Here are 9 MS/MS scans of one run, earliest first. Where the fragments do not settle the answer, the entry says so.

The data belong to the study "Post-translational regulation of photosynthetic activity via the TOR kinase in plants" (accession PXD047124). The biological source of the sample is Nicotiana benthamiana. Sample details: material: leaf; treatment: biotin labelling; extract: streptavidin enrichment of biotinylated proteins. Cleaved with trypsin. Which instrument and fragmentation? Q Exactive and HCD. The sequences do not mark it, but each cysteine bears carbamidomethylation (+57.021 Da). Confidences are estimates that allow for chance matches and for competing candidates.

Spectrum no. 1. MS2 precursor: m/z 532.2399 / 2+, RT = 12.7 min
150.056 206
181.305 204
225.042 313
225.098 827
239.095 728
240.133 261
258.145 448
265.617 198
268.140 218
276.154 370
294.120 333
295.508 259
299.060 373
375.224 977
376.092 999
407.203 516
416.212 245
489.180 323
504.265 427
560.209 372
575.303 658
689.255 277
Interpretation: VDCNAEDLK
Reliability: unlikely
Annotated peaks:
150.056 206 unknown
181.305 204 unknown
225.042 313 unknown
225.098 827 unknown
239.095 728 unknown
240.133 261 unknown
258.145 448 unknown
265.617 198 unknown
268.140 218 unknown
276.154 370 unknown
294.120 333 unknown
295.508 259 unknown
299.060 373 unknown
375.224 977 y3+
376.092 999 unknown
407.203 516 unknown
416.212 245 unknown
489.180 323 b4+
504.265 427 y4+
560.209 372 b5+
575.303 658 y5+
689.255 277 b6+

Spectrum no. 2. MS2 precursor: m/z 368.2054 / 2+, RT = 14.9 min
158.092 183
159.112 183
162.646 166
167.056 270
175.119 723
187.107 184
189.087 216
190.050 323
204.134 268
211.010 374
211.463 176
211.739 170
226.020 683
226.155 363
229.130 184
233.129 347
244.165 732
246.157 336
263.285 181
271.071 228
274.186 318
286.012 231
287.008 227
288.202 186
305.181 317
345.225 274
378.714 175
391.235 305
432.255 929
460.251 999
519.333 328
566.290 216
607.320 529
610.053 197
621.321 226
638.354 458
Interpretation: no confident match

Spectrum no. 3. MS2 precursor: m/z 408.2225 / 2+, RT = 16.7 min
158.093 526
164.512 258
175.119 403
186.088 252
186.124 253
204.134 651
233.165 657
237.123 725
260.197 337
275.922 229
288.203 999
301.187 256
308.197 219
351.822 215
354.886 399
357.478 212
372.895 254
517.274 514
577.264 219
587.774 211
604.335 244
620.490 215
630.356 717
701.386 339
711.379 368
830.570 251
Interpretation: NALNDLR
Reliability: probable
Modified residues: none; Precursor error: +0.9 ppm; Intensity explained: 38%; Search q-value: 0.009
Annotated peaks:
158.093 526 a2+
164.512 258 unknown
175.119 403 y1+
186.088 252 b2+
186.124 253 unknown
204.134 651 unknown
233.165 657 unknown
237.123 725 unknown
260.197 337 unknown
275.922 229 unknown
288.203 999 y2+
301.187 256 unknown
308.197 219 unknown
351.822 215 unknown
354.886 399 unknown
357.478 212 unknown
372.895 254 unknown
517.274 514 y4+
577.264 219 unknown
587.774 211 unknown
604.335 244 unknown
620.490 215 unknown
630.356 717 y5+
701.386 339 y6+
711.379 368 unknown
830.570 251 unknown

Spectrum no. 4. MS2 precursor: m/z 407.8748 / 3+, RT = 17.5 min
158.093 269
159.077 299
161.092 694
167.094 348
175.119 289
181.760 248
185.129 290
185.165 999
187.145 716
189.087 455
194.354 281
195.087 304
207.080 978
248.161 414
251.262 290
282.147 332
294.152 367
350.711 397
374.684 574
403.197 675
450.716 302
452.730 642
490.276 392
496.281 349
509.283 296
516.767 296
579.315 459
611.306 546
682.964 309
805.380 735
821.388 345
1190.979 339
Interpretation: no peptide assigned

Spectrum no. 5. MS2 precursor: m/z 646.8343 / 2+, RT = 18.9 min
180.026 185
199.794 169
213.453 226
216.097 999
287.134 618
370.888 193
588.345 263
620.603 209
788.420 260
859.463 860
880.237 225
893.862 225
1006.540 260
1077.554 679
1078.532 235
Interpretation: SQAFANNINSVK
Reliability: probable
Modified residues: none; Precursor error: +1.5 ppm; Intensity explained: 66%; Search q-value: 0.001
Annotated peaks:
180.026 185 unknown
199.794 169 unknown
213.453 226 unknown
216.097 999 b2+
287.134 618 b3+
370.888 193 unknown
588.345 263 unknown
620.603 209 unknown
788.420 260 y7+
859.463 860 y8+
880.237 225 unknown
893.862 225 unknown
1006.540 260 y9+
1077.554 679 y10+
1078.532 235 unknown

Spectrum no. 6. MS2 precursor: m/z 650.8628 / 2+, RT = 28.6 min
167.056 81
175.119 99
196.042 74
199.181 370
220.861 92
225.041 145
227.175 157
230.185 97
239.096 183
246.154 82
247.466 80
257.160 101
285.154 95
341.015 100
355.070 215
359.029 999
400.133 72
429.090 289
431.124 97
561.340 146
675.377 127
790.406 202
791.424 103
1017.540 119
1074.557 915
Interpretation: unidentified

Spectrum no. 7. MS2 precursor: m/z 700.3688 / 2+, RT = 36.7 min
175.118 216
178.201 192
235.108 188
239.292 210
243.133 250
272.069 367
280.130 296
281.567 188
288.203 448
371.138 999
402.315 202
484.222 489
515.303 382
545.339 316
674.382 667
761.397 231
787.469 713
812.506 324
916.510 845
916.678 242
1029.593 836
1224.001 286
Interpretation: (-17.03)-QCVLELEKELR
Reliability: confident
Modified residues: cyclisation to pyroglutamate on the N-terminus; Precursor error: +3.8 ppm; Intensity explained: 73%; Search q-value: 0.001
Annotated peaks:
175.118 216 y1+
178.201 192 unknown
235.108 188 unknown
239.292 210 unknown
243.133 250 LE internal
272.069 367 b2+
280.130 296 unknown
281.567 188 unknown
288.203 448 y2+
371.138 999 b3+
402.315 202 unknown
484.222 489 b4+
515.303 382 y8++
545.339 316 y4+
674.382 667 y5+
761.397 231 unknown
787.469 713 y6+
812.506 324 unknown
916.510 845 y7+
916.678 242 unknown
1029.593 836 y8+
1224.001 286 unknown

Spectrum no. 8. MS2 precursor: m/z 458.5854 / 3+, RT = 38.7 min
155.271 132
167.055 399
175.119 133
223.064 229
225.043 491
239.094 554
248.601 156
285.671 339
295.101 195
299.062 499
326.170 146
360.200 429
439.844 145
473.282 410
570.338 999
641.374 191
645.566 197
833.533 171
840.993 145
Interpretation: ETLEIFAPLANR
Reliability: probable
Modified residues: none; Precursor error: -0.5 ppm; Intensity explained: 44%; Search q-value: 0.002
Annotated peaks:
155.271 132 unknown
167.055 399 unknown
175.119 133 y1+
223.064 229 unknown
225.043 491 unknown
239.094 554 unknown
248.601 156 unknown
285.671 339 y5++
295.101 195 unknown
299.062 499 unknown
326.170 146 b3-H2O+
360.200 429 y3+
439.844 145 unknown
473.282 410 y4+
570.338 999 y5+
641.374 191 y6+
645.566 197 unknown
833.533 171 unknown
840.993 145 unknown

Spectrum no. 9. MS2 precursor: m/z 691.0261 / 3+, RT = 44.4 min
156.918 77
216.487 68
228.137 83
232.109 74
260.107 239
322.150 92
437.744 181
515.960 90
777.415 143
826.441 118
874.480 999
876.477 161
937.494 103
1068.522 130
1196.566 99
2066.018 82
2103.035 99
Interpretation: VCPSHILNFQPGEAFVVR via the M+1 peak
Reliability: unlikely
Annotated peaks:
156.918 77 unknown
216.487 68 unknown
228.137 83 unknown
232.109 74 a2+
260.107 239 b2+
322.150 92 PSH internal
437.744 181 y8++
515.960 90 unknown
777.415 143 y7+
826.441 118 unknown
874.480 999 y8+
876.477 161 unknown
937.494 103 unknown
1068.522 130 b9+
1196.566 99 b10+
2066.018 82 unknown
2103.035 99 unknown